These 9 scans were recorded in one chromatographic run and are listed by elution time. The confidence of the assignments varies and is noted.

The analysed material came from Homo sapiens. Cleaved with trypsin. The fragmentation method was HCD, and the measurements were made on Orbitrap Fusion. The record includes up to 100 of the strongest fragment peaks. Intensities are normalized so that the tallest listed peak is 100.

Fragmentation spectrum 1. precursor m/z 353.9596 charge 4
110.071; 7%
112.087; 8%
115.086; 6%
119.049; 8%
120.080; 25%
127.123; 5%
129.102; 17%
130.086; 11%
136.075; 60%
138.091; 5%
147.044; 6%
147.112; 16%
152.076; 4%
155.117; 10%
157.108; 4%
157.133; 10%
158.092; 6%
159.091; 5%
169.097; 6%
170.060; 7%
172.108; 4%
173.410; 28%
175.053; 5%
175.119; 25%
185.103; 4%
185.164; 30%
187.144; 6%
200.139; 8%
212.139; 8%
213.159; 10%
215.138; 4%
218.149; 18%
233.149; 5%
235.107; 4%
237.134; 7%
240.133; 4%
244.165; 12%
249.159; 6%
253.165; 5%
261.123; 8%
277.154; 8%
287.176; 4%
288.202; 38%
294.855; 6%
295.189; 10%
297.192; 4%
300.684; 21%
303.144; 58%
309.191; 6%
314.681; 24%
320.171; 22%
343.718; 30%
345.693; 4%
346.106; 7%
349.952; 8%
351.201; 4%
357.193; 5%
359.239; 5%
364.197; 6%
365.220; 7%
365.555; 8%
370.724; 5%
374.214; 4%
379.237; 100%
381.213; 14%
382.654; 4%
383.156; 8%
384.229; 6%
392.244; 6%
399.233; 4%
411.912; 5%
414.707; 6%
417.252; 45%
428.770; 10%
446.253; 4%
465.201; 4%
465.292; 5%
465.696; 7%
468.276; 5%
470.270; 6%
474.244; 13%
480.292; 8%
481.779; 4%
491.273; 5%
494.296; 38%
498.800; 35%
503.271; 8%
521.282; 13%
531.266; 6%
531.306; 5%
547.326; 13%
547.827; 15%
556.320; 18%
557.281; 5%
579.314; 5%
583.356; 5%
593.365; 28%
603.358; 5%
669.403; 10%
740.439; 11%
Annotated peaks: 175.119 -> y1 +R; 288.202 -> y2 +I; 287.176 -> y4++ +RE; 343.718 -> y5++ +L; 379.237 -> y6++ +A; 428.770 -> y7++ +V; 547.326 -> y10++ +PGT[-18.0106]; 365.220 -> y10+++; 320.171 -> b2 +YR; 474.244 -> b4 +PG; 557.281 -> b5 +T[-18.0106]; 364.197 -> b7++ +VA; 157.108 -> y1-H2O; 158.092 -> y1-NH3; 399.233 -> y3-H2O; 556.320 -> y4-NH3; 669.403 -> y5-NH3; 740.439 -> y6-NH3; 370.724 -> y6-NH3++; 303.144 -> b2-NH3; 152.076 -> b2-NH3++; 446.253 -> a4; 240.133 -> int GT[-18.0106]V; 470.270 -> int ALRE; 112.087 -> imm(R-NH3); 136.075 -> imm(Y); 365.555 -> y10+++ iso1; 547.827 -> y10++ iso1
Rank 1: YRPGT[-18.0106]VALREIR
Confidence: good, 90%
Mass error: +3.2 ppm | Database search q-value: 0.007

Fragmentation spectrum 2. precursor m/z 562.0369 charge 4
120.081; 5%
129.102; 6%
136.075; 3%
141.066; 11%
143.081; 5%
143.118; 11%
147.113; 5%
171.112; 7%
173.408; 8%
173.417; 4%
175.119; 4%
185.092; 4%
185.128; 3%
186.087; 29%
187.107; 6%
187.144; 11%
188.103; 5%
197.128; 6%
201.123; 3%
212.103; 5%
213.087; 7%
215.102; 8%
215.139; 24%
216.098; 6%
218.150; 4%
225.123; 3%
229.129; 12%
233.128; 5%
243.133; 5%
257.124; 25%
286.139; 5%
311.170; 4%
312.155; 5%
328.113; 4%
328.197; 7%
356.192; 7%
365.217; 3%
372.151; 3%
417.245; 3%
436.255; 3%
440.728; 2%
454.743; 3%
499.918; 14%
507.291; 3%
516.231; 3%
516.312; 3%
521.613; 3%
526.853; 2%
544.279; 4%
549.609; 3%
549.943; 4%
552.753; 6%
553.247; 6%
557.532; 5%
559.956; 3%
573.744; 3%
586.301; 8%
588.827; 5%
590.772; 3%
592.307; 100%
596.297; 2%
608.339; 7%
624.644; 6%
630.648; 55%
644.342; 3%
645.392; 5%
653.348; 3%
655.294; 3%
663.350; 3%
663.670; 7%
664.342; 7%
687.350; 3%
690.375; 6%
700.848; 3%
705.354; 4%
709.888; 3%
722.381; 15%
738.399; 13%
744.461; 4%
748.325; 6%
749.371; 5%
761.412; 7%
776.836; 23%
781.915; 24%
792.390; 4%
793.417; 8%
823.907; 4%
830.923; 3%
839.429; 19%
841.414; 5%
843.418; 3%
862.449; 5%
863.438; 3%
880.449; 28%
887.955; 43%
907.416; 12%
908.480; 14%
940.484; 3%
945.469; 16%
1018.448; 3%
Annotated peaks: 147.113 -> y1 +K; 645.392 -> y6; 744.461 -> y7 +V; 588.827 -> y11++; 653.348 -> y12++ +E; 709.888 -> y13++ +L; 738.399 -> y14++ +G; 781.915 -> y15++ +S; 521.613 -> y15+++; 839.429 -> y16++ +D; 559.956 -> y16+++; 887.955 -> y17++ +P; 592.307 -> y17+++; 945.469 -> y18++ +D; 630.648 -> y18+++; 663.670 -> y19+++ +V; 687.350 -> y20+++ +A; 186.087 -> b3 +GGA; 257.124 -> b4 +A; 356.192 -> b5 +V; 129.102 -> y1-H2O; 187.107 -> y2-NH3; 644.342 -> y12-H2O++; 830.923 -> y16-NH3++; 229.129 -> a4; 328.197 -> a5; 557.532 -> prec-H2O++++; 143.081 -> int AA; 143.118 -> int AV-CO; 171.112 -> int AV; 185.092 -> int DP-CO; 213.087 -> int DP; 215.102 -> int VD; 215.139 -> int LE-CO; 225.123 -> int LE-H2O; 243.133 -> int LE; 286.139 -> int AVD; 312.155 -> int VDP; 328.113 -> int DPD
Rank 1: GGAAVDPDSGLEHSAHVLEK[+14.0157]GGK
Confidence: fair, 65%
Alternatives: GGAAVDPDSGLEHSAHVLE[+14.0157]KGGK (speculative, 10%)

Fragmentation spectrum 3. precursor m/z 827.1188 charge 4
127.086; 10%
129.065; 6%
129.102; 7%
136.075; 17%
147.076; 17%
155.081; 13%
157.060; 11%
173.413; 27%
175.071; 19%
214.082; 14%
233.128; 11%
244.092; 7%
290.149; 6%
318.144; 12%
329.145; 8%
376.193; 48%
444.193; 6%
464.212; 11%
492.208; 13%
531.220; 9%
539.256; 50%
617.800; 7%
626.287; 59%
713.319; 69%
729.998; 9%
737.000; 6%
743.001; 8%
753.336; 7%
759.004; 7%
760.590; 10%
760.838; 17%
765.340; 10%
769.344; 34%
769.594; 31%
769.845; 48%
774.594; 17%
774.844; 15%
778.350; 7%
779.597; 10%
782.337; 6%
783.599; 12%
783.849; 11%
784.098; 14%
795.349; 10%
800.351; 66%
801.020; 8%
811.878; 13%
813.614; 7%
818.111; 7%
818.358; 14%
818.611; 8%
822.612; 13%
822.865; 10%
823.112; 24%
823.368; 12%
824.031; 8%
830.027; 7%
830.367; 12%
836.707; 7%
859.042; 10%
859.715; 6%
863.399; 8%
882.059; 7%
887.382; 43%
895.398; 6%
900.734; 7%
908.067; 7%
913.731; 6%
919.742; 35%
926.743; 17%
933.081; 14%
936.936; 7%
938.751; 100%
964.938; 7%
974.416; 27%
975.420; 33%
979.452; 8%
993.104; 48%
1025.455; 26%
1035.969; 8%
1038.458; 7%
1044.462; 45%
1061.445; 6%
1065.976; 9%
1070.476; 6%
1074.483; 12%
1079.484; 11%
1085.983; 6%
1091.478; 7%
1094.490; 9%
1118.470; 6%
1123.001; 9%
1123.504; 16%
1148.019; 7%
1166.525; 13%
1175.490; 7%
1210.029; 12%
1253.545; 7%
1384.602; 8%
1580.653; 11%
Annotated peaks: 376.193 -> y4; 539.256 -> y5 +Y; 626.287 -> y6 +S; 713.319 -> y7 +S; 800.351 -> y8 +S; 887.382 -> y9 +S; 444.193 -> y9++; 974.416 -> y10 +S; 1061.445 -> y11 +S; 1118.470 -> y12 +G; 1175.490 -> y13 +G; 1580.653 -> y17; 1074.483 -> y22++; 1148.019 -> y23++ +F; 900.734 -> y27+++; 919.742 -> y28+++ +G; 938.751 -> y29+++ +G; 993.104 -> y30+++ +Y; 769.344 -> y31++++ +P; 783.599 -> y32++++ +G; 175.071 -> b2 +SS; 329.145 -> b4 +GP; 492.208 -> b5 +Y; 863.399 -> b17++; 1065.976 -> b21++; 1094.490 -> b22++ +G; 729.998 -> b22+++; 1123.001 -> b23++ +G; 1166.525 -> b24++ +S; 1210.029 -> b25++ +S; 1253.545 -> b26++ +S; 782.337 -> y8-H2O; 157.060 -> b2-H2O; 214.082 -> b3-H2O; 1085.983 -> b22-NH3++; 147.076 -> a2; 464.212 -> a5; 822.612 -> prec-H2O++++; 822.865 -> prec-NH3++++; 127.086 -> int GP-CO; 155.081 -> int GP; 244.092 -> int N[+0.9840]Q; 318.144 -> int GPY; 136.075 -> imm(Y); 769.594 -> y31++++ iso1; 769.845 -> y31++++ iso2; 783.849 -> y32++++ iso1; 784.098 -> y32++++ iso2; 823.112 -> prec-NH3++++ iso1; 823.368 -> prec-NH3++++ iso2; 1123.504 -> b23++ iso1
Rank 1: SSGPYGGGGQYFAKPRN[+0.9840]QGGYGGSSSSSSYGSGR
Confidence: good, 95%
Mass error: +1.7 ppm

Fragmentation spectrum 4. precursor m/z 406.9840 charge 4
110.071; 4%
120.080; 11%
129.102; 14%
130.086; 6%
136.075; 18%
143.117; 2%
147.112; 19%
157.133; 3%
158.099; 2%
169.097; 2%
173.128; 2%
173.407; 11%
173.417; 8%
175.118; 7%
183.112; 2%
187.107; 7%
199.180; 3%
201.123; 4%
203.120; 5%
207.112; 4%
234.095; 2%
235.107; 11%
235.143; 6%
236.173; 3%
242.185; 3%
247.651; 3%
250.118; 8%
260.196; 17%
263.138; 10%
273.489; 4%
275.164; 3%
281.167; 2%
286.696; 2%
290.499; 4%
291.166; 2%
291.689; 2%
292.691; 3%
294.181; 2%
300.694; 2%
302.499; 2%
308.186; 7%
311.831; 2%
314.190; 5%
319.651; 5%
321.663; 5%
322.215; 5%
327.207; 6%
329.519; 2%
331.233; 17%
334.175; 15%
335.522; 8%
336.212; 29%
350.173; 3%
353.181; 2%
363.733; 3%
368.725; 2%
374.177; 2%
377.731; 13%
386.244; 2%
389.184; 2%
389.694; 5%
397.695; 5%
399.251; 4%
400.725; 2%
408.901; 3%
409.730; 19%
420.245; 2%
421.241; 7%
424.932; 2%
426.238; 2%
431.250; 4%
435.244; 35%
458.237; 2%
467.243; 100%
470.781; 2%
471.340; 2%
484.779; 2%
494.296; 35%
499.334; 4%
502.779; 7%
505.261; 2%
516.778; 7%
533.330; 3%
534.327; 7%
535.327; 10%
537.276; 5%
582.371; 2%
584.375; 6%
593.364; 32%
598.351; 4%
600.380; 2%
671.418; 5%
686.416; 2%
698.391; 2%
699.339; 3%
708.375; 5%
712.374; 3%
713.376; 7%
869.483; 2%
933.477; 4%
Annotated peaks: 147.112 -> y1 +K; 260.196 -> y2 +L; 331.233 -> y3 +A; 494.296 -> y4 +Y; 247.651 -> y4++; 593.364 -> y5 +V; 499.334 -> b4; 600.380 -> b5 +T; 300.694 -> b5++; 671.418 -> b6 +A; 336.212 -> b6++; 409.730 -> b7++ +M[+15.9949]; 273.489 -> b7+++; 933.477 -> b8 +D; 467.243 -> b8++; 311.831 -> b8+++; 516.778 -> b9++ +V; 129.102 -> y1-H2O; 130.086 -> y1-NH3; 242.185 -> y2-H2O; 582.371 -> b5-H2O; 291.689 -> b5-H2O++; 327.207 -> b6-H2O++; 400.725 -> b7-H2O++; 869.483 -> b8-CH4SO; 458.237 -> b8-H2O++; 471.340 -> a4; 173.128 -> int TV-CO; 183.112 -> int TV-H2O; 201.123 -> int TV; 207.112 -> int YA-CO; 235.107 -> int YA; 235.143 -> int VY-CO; 263.138 -> int VY; 334.175 -> int VYA; 136.075 -> imm(Y)
Rank 1: RK[+14.0157]TVTAM[+15.9949]DVVYALK
Confidence: fair, 65%
Alternatives: R[+14.0157]KTVTAM[+15.9949]DVVYALK (speculative, 20%)

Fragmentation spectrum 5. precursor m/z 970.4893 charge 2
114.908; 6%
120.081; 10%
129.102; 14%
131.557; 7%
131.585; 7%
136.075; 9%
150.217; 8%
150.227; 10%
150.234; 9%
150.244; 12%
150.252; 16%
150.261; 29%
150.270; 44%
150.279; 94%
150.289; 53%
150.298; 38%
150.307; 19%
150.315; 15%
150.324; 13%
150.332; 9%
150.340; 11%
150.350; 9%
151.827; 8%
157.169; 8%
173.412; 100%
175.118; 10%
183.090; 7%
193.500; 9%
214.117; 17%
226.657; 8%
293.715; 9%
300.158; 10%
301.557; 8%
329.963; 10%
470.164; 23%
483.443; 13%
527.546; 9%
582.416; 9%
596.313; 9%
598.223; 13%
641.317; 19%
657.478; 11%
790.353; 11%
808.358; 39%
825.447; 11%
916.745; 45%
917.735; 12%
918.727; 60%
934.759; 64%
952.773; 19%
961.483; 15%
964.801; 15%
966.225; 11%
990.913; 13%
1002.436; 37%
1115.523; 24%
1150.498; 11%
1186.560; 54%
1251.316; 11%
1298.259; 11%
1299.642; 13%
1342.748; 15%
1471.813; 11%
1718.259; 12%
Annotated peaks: 175.118 -> y1 +R; 470.164 -> y4 +SGC[+47.9847]; 598.223 -> y6 +GA; 808.358 -> y8 +PL; 1002.436 -> y10 +GH; 1115.523 -> y11 +L; 1186.560 -> y12 +A; 1299.642 -> y13 +I; 214.117 -> b2 +VN; 641.317 -> b7; 825.447 -> b9 +IA; 1342.748 -> b14; 790.353 -> y8-H2O; 961.483 -> prec-H2O++
Rank 1: VNIEGGAIALGHPLGASGC[+47.9847]R
Confidence: tentative, 40%

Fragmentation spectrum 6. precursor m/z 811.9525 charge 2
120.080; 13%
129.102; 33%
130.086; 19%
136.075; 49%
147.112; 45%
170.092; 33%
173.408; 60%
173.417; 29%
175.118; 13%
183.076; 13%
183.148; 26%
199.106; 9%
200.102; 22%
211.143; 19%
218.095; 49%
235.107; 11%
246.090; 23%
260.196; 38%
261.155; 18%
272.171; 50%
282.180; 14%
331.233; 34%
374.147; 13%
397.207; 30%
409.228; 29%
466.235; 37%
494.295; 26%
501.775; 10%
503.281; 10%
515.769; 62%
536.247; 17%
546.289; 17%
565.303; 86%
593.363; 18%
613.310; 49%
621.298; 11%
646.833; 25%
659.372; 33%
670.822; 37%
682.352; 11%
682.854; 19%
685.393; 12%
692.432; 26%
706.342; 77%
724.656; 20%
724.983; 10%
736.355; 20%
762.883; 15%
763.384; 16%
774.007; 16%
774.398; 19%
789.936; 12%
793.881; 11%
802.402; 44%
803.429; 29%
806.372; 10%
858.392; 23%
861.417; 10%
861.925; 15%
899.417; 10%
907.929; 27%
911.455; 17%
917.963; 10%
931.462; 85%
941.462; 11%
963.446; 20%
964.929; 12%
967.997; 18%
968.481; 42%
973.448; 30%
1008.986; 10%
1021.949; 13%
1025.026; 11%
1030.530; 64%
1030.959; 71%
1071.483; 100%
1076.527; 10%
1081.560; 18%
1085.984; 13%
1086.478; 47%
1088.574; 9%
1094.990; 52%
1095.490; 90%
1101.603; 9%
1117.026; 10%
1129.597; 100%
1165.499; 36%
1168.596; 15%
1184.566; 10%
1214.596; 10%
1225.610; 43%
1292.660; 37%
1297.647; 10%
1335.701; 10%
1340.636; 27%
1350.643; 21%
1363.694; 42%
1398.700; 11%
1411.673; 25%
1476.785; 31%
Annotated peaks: 147.112 -> y1 +K; 260.196 -> y2 +L; 331.233 -> y3 +A; 494.295 -> y4 +Y; 593.363 -> y5 +V; 692.432 -> y6 +V; 685.393 -> b6; 931.462 -> b8 +MD; 466.235 -> b8++; 1030.530 -> b9 +V; 515.769 -> b9++; 1129.597 -> b10 +V; 565.303 -> b10++; 1292.660 -> b11 +Y; 646.833 -> b11++; 1363.694 -> b12 +A; 682.352 -> b12++; 1476.785 -> b13 +L; 129.102 -> y1-H2O; 130.086 -> y1-NH3; 1101.603 -> a10; 1335.701 -> a12; 803.429 -> prec-NH3++; 136.075 -> imm(Y)
Rank 1: RK[+27.9949]TVTAMDVVYALK
Confidence: tentative, 45%
Alternatives: [+27.9949]-RKTVTAMDVVYALK (speculative, 15%); RKTVT[+27.9949]AMDVVYALK (speculative, 5%)

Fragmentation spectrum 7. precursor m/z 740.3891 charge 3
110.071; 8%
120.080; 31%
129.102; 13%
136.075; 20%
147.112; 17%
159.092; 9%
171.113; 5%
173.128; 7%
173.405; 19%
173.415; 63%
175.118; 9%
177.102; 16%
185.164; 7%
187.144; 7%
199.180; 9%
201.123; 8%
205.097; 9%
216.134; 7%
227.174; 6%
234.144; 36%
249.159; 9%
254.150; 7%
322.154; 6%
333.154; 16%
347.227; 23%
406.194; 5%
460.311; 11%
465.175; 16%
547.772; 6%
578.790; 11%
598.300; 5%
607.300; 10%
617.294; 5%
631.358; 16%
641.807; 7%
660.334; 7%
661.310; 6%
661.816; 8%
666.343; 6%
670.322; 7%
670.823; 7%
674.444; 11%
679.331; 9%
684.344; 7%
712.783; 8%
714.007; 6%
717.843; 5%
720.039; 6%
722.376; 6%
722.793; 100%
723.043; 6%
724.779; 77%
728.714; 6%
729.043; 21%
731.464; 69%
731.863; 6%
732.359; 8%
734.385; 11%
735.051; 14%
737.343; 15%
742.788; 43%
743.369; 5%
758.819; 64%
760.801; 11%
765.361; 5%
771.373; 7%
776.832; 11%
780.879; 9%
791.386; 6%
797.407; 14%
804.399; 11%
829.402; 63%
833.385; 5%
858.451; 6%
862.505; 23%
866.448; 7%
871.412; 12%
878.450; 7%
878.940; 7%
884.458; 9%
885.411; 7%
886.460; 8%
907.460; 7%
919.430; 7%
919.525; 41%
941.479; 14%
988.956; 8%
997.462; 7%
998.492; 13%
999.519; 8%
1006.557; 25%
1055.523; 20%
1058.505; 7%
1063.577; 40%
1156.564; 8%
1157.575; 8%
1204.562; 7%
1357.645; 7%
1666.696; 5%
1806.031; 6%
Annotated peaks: 147.112 -> y1 +K; 234.144 -> y2 +S; 347.227 -> y3 +I; 460.311 -> y4 +L; 674.444 -> y6 +TL; 731.464 -> y7 +G; 862.505 -> y8 +M; 919.525 -> y9 +G; 1006.557 -> y10 +S; 1063.577 -> y11 +G; 205.097 -> b2 +GF; 333.154 -> b3 +Q; 684.344 -> b6 +LTH; 771.373 -> b7 +S; 884.458 -> b8 +L; 941.479 -> b9 +G; 1055.523 -> b11 +GG; 1156.564 -> b12 +T; 578.790 -> b12++; 607.300 -> b13++ +G; 1357.645 -> b15 +SG; 679.331 -> b15++; 129.102 -> y1-H2O; 216.134 -> y2-H2O; 878.450 -> y19-H2O++; 878.940 -> y19-NH3++; 999.519 -> y21-NH3++; 866.448 -> b8-H2O; 598.300 -> b13-H2O++; 641.807 -> b14-H2O++; 670.322 -> b15-H2O++; 871.412 -> b19-H2O++; 177.102 -> a2; 734.385 -> prec-H2O+++; 110.071 -> imm(H); 120.080 -> imm(F); 670.823 -> b15-H2O++ iso1; 1157.575 -> b12 iso1
Rank 1: GFQLTHSLGGGTGSGMGTLLISK
Confidence: tentative, 50%
Alternatives: GFQLTHSLGGGTGSGMGTLLLSK (tentative, 50%)

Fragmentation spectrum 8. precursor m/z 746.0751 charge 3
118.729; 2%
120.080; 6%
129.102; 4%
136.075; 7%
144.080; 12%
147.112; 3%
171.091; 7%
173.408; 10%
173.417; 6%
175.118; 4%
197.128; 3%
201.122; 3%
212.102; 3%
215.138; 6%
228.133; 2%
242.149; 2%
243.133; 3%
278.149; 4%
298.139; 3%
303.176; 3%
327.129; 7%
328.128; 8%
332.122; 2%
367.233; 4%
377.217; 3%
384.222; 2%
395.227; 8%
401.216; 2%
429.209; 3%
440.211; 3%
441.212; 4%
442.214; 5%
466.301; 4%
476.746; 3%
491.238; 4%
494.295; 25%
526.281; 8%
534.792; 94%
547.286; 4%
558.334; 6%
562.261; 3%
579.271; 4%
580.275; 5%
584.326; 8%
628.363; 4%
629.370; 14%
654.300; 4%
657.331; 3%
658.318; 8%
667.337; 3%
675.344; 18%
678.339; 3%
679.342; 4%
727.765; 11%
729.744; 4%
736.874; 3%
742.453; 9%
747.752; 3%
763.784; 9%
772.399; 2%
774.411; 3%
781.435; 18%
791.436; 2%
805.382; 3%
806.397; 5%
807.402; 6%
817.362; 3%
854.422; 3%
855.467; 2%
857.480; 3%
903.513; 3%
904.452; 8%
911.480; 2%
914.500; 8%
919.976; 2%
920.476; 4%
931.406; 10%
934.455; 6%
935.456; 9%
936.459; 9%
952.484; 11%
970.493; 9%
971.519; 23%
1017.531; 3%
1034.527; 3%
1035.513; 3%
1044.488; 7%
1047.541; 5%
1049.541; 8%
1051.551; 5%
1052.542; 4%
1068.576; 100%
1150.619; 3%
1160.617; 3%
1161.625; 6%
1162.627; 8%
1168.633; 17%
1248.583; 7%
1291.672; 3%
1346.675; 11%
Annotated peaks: 175.118 -> y1 +R; 303.176 -> y2 +Q; 558.334 -> y4 +K[+27.9949]V; 629.370 -> y5 +A; 742.453 -> y6 +L; 857.480 -> y7 +D; 914.500 -> y8 +G; 971.519 -> y9 +G; 1068.576 -> y10 +P; 534.792 -> y10++; 584.326 -> y11++ +V; 781.435 -> y15++; 384.222 -> b4; 547.286 -> b5 +Y; 675.344 -> b6 +Q; 772.399 -> b7 +P; 970.493 -> b9 +PT; 1168.633 -> b11 +VV; 526.281 -> y10-NH3++; 657.331 -> b6-H2O; 658.318 -> b6-NH3; 952.484 -> b9-H2O; 1051.551 -> b10-H2O; 1052.542 -> b10-NH3; 1150.619 -> b11-H2O; 129.102 -> a2; 197.128 -> int VP; 201.122 -> int TV; 212.102 -> int PGG; 228.133 -> int IN; 327.129 -> int PGGD; 395.227 -> int PPTV; 440.211 -> int PGGDL; 494.295 -> int PPTVV; 136.075 -> imm(Y)
Rank 1: VGINYQPPTVVPGGDLAK[+27.9949]VQR
Confidence: good, 90%
Mass error: +1.0 ppm | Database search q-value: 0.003

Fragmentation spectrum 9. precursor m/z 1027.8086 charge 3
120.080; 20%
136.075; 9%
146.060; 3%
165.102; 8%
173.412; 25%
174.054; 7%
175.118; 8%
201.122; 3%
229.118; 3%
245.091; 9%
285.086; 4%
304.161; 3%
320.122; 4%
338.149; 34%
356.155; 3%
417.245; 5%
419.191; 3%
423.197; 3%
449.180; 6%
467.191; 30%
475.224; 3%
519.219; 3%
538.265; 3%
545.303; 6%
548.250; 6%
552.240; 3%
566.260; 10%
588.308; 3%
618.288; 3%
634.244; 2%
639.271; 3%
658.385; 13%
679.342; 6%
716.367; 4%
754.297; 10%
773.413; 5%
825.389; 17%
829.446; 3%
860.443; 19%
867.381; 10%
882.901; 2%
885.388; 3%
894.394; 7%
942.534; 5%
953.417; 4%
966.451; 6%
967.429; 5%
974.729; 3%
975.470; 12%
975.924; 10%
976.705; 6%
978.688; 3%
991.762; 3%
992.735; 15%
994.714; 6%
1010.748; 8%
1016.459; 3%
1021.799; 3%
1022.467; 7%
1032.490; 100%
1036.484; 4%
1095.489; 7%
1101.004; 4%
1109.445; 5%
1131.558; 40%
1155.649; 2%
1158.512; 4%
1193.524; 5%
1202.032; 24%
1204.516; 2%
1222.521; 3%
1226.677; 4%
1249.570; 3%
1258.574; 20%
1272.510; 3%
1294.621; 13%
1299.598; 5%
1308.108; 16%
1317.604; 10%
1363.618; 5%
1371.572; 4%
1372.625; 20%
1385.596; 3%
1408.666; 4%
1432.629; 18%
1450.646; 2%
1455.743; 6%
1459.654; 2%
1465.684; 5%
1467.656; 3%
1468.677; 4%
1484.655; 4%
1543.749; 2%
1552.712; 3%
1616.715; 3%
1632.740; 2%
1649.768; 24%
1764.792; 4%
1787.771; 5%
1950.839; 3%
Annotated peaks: 175.118 -> y1 +R; 304.161 -> y2 +E; 417.245 -> y3 +L; 545.303 -> y4 +Q; 658.385 -> y5 +L; 773.413 -> y6 +D; 860.443 -> y7 +S; 975.470 -> y8 +D; 1032.490 -> y9 +G; 1131.558 -> y10 +V; 1294.621 -> y11 +Y; 1408.666 -> y12 +N; 1465.684 -> y13 +G; 1552.712 -> y14 +S; 1649.768 -> y15 +P; 825.389 -> y15++; 1764.792 -> y16 +D; 882.901 -> y16++; 1036.484 -> y19++ +HGI; 1101.004 -> y20++ +E; 1158.512 -> y21++ +D; 1202.032 -> y22++ +S; 1258.574 -> y23++ +I; 1308.108 -> y24++ +V; 1372.625 -> y25++ +E; 1467.656 -> y26++ +W[+3.9949]; 338.149 -> b2 +FW[+3.9949]; 467.191 -> b3 +E; 566.260 -> b4 +V; 679.342 -> b5 +I; 1204.516 -> b10; 1317.604 -> b11 +I; 1432.629 -> b12 +D; 1616.715 -> b14 +PS; 1787.771 -> b16 +GN; 894.394 -> b16++; 1950.839 -> b17 +Y; 975.924 -> b17++; 1632.740 -> y15-NH3; 1193.524 -> y22-NH3++; 1249.570 -> y23-H2O++; 1363.618 -> y25-H2O++; 449.180 -> b3-H2O; 548.250 -> b4-H2O; 1299.598 -> b11-H2O; 885.388 -> b16-H2O++; 1016.459 -> b18-H2O++; 538.265 -> a4; 1021.799 -> prec-H2O+++; 201.122 -> int IS; 229.118 -> int EV; 320.122 -> int W[+3.9949]E; 356.155 -> int PSGN; 419.191 -> int W[+3.9949]EV; 423.197 -> int HGID; 519.219 -> int PSGNY; 618.288 -> int PSGNYV; 120.080 -> imm(F); 136.075 -> imm(Y)
Rank 1: FW[+3.9949]EVISDEHGIDPSGNYVGDSDLQLER
Confidence: good, 90%
Mass error: +1.3 ppm